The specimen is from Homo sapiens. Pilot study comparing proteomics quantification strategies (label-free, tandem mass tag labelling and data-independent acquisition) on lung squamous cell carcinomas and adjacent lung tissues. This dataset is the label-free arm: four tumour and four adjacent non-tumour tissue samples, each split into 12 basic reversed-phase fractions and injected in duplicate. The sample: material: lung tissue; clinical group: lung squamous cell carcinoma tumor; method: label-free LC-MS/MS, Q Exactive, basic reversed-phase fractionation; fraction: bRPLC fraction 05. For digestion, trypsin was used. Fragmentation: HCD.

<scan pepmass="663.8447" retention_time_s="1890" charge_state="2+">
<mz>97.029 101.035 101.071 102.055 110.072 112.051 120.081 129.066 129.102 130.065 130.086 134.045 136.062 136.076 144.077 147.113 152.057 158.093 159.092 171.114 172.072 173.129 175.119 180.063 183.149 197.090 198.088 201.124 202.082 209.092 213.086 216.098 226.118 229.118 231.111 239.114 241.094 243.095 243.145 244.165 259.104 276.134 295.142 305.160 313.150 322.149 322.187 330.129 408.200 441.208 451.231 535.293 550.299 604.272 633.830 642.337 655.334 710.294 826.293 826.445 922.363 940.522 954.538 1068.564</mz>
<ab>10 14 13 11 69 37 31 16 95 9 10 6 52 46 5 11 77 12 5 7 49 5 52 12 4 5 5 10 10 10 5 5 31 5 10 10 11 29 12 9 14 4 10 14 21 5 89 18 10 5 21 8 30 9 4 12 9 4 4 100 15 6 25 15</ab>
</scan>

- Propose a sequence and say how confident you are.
  (carb)-GASNKYLVEFR
How sure: 99%

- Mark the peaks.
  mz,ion
826.45,y6
322.19,y2
175.12,y1
172.07,b2
136.08,immonium Y
120.08,immonium F
550.30,y4
954.54,y7
451.23,y3
305.16,y2-NH3
101.04,b1
259.10,b3
243.15,internal-NK
158.09,y1-NH3
102.06,immonium E
241.09,b3-H2O
202.08,internal-SN
201.12,internal-VE-CO
231.11,a3
655.33,parent-NH3++
144.08,a2
229.12,internal-VE

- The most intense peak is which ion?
  For m/z 826.445, the assignment is y6: the last 6 residues (YLVEFR), charge 1+.

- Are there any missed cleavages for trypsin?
  Yes: after K5 (1 in all).